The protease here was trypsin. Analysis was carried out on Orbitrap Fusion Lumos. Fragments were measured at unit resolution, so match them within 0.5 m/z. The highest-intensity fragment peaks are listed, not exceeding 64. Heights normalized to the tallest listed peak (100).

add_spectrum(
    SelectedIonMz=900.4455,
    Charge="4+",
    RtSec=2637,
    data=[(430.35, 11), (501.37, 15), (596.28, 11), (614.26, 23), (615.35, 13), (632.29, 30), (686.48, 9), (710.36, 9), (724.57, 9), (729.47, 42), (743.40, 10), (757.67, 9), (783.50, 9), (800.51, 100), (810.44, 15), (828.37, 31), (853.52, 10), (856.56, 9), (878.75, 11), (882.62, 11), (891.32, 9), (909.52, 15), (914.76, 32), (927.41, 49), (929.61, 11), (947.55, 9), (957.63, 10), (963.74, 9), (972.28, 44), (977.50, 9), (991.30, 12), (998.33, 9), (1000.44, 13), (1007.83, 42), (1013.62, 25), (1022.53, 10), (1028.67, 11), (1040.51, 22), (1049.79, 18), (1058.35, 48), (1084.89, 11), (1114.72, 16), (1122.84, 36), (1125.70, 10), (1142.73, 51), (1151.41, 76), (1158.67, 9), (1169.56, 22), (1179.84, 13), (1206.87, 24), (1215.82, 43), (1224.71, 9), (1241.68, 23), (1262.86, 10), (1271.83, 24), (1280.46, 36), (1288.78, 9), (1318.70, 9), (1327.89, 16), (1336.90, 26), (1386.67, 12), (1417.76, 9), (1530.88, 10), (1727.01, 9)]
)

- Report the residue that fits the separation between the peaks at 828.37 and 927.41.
  The residue matching the gap of 99.04 is valine (V), residue mass 99.07.

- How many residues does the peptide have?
  A total of 35 residues.

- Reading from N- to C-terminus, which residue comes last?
  Arginine (R)

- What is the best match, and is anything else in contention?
  TGGDDGEPVVLEEGETADAFRVIVENVANNAGVVR - 0.99

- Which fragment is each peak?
  430.35 y4; 501.37 y5; 614.26 b7-H2O; 632.29 b7; 729.47 y7; 783.50 y8-NH3; 800.51 y8; 810.44 b9-H2O; 828.37 b9; 882.62 y9-NH3; 909.52 b10-H2O; 914.76 y17^2+; 927.41 b10; 972.28 y18^2+; 1007.83 y19^2+; 1013.62 y10; 1022.53 b11-H2O; 1040.51 b11; 1058.35 y20^2+; 1122.84 y21^2+; 1125.70 y11-NH3; 1142.73 y11; 1151.41 y22^2+; 1169.56 b12; 1179.84 b23^2+; 1206.87 y23-H2O^2+; 1215.82 y23^2+; 1224.71 y12-NH3; 1241.68 y12; 1280.46 y24^2+; 1327.89 y25-H2O^2+; 1336.90 y25^2+; 1386.67 y26^2+

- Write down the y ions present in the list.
  y4, y5, y7, y8, y10, y11, y12, y17, y18, y19, y20, y21, y22, y23, y24, y25 and y26.